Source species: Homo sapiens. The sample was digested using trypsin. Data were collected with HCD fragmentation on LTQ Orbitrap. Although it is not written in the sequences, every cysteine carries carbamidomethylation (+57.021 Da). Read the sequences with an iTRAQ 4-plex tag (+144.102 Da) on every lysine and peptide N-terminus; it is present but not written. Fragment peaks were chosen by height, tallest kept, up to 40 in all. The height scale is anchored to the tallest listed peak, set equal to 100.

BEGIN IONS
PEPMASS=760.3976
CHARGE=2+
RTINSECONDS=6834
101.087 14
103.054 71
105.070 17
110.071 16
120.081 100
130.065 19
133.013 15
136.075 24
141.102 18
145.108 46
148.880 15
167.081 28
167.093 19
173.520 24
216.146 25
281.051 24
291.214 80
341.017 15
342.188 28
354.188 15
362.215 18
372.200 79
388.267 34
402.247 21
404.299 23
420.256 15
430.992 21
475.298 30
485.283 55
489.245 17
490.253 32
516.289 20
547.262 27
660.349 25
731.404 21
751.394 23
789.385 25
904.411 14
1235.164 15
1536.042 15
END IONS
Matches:
* ASSIIDELFQD(-18.01)R, less likely, 35%
* something unlisted, more likely than not, 65%
Neutral mass: 1518.781 Da
Annotation:
| m/z | ion |
|---|---|
| 120.081 | imm. F |
| 145.108 | cleaved tag |
| 216.146 | b1 |
| 362.215 | a3 |
| 372.200 | b3-H2O |
| 485.283 | b4-H2O |
| 547.262 | y4 |
| 660.349 | y5 |
| 731.404 | b6 |
| 751.394 | p-H2O²⁺ |
| 789.385 | y6 |
| 904.411 | y7 |